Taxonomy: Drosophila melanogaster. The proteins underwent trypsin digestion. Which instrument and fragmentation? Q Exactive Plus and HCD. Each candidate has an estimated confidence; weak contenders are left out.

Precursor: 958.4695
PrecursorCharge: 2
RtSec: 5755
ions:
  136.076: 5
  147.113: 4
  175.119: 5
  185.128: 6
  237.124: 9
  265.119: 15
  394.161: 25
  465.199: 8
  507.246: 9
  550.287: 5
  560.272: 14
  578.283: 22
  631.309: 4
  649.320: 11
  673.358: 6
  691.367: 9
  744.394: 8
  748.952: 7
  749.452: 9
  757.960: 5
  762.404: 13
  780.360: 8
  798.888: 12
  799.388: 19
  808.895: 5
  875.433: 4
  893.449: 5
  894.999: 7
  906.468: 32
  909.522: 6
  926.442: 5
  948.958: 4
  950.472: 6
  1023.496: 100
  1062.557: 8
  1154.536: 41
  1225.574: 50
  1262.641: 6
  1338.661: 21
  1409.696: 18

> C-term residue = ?
Lysine [K].

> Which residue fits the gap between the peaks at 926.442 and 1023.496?
It works out to 97.054, which fits proline (P) (residue mass 97.053).

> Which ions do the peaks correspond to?
y1 (147.11); y10 (926.44); y11 (1023.50); y12 (1154.54); y13 (1225.57); y14 (1338.66); y15 (1409.70); b2 (265.12); b3 (394.16); b4 (507.25); b5 (578.28); b6 (691.37); b7 (762.40); b8 (893.45); b5-H2O (560.27); b6-H2O (673.36); b7-H2O (744.39); b8-H2O (875.43); a2 (237.12); a5 (550.29); internal-IA (185.13); immonium Y (136.08)

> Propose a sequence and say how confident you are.
TYEIAIAMPSSTASSSATK [almost certain, 99%]

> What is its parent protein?
choline-phosphate cytidylyltransferase (Pcyt1, Q7K4C7), residues 37 to 55.

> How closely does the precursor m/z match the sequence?
The mass error is 0.0 ppm, as the calculated m/z is 958.4695.

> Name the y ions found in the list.
y1, y10, y11, y12, y13, y14 and y15.